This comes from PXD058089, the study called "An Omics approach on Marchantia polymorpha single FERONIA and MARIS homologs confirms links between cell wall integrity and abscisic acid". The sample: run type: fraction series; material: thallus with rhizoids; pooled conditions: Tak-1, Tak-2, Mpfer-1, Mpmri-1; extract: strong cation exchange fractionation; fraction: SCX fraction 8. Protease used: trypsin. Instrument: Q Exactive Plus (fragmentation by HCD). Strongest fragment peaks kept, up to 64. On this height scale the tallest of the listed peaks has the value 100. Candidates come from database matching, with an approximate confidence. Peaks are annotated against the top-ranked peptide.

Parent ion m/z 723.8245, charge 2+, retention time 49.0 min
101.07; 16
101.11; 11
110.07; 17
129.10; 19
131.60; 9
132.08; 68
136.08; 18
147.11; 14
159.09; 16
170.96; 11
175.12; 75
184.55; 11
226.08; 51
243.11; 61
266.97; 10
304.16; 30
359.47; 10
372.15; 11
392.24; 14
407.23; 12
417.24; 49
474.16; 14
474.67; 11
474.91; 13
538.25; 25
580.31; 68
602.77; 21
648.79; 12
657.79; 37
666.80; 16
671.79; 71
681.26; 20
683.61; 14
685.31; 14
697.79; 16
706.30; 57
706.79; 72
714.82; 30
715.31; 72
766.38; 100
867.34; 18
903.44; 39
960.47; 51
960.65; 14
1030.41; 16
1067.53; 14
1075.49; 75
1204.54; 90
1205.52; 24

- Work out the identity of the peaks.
  y1 +R = 175.12, y2 +E = 304.16, y3 +L = 417.24, y4 +Y = 580.31, y5 +W = 766.38, y6 +H = 903.44, y7 +G = 960.47, y8 +D = 1075.49, y8 2+ = 538.25, y9 +E = 1204.54, y9 2+ = 602.77, y10 2+ +Q = 666.80, b2 +NQ = 243.11, b3 +E = 372.15, b6 +DGH = 681.26, b7 +W = 867.34, b8 +Y = 1030.41, y10-H2O 2+ = 657.79, b2-NH3 = 226.08, precursor-H2O 2+ = 714.82, precursor-NH3 2+ = 715.31, Imm-Q = 101.07, Imm-H = 110.07, Imm-Y = 136.08, Imm-W = 159.09

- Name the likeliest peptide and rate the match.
  NQEDGHWYLER - 99%

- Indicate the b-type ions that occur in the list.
  b2, b3, b6, b7 and b8.

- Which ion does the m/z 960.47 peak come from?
  m/z 960.47 represents y7, namely the last 7 residues (GHWYLER), charge 1+.